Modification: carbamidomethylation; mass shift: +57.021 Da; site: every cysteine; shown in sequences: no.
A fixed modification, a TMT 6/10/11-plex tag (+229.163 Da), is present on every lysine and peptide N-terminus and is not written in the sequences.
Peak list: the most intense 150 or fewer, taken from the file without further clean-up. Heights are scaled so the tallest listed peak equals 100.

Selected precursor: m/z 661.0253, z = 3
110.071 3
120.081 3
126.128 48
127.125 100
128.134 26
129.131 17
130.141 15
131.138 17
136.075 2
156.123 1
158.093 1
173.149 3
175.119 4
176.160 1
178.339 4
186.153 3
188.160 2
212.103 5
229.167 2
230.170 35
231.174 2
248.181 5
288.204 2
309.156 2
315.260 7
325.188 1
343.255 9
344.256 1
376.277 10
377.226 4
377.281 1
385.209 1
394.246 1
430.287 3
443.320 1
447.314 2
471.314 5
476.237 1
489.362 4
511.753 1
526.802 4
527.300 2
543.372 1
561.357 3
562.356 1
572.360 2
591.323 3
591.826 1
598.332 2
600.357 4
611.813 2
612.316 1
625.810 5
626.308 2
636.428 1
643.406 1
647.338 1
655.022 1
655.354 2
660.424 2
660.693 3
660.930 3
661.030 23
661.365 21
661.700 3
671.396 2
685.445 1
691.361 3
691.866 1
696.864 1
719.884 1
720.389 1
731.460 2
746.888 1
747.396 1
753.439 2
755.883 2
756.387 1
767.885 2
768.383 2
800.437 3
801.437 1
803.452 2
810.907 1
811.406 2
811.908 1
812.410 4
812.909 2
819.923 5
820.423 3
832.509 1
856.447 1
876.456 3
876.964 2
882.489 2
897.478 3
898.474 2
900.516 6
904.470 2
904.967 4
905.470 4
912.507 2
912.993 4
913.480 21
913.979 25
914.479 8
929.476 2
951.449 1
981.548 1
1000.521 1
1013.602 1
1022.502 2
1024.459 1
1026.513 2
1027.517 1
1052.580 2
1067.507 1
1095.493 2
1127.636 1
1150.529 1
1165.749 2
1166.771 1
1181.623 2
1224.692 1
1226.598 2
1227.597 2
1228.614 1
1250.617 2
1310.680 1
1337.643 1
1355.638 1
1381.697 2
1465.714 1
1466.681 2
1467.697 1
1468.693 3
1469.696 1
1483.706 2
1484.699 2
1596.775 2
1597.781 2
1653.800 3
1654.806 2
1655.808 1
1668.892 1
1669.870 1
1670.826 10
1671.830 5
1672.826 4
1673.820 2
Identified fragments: 376.277 -> y1 +K, 447.314 -> y2 +A, 561.357 -> y3 +N, 731.460 -> y5 +AV, 882.489 -> y6 +E(+21.98), 981.548 -> y7 +V, 526.802 -> y8^2+ +A, 591.323 -> y9^2+ +E, 1310.680 -> y10 +E, 691.361 -> y11^2+ +A, 755.883 -> y12^2+ +E, 343.255 -> b1 +L, 471.314 -> b2 +Q, 600.357 -> b3 +E, 671.396 -> b4 +A, 800.437 -> b5 +E, 929.476 -> b6 +E, 1000.521 -> b7 +A, 1250.617 -> b9 +VE(+21.98), 430.287 -> y2-NH3, 643.406 -> y4-NH3, 647.338 -> y10-NH3^2+, 810.907 -> y13-H2O^2+, 811.406 -> y13-NH3^2+, 315.260 -> a1, 443.320 -> a2, 572.360 -> a3, 655.022 -> precursor-H2O^3+, 655.354 -> precursor-NH3^3+, 661.030 -> precursor^3+, 230.170 -> intact tag, 126.128 -> reporter ion, 127.125 -> reporter ion, 128.134 -> reporter ion, 129.131 -> reporter ion, 130.141 -> reporter ion, 131.138 -> reporter ion, 231.174 -> intact tag isotope, 344.256 -> b1 isotope, 377.281 -> y1 isotope, 527.300 -> y8^2+ isotope, 562.356 -> y3 isotope, 591.826 -> y9^2+ isotope, 661.365 -> precursor^3+ isotope, 661.700 -> precursor^3+ 2nd isotope, 691.866 -> y11^2+ isotope, 756.387 -> y12^2+ isotope, 801.437 -> b5 isotope, 811.908 -> y13-NH3^2+ isotope
ID: LQEAEEAVEAVNAK with a sodium ion in place of a proton (+21.982 Da); the site is not settled
Confidence in the match: fairly high
Protein match: Myosin-7 (MYH7, P12883)
Residues: 1397-1410

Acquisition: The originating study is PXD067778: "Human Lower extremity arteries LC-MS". The biological material was derived from Homo sapiens. Enzyme used for proteolysis: trypsin. Fragment spectra were generated by HCD and measured on TripleTOF 5600.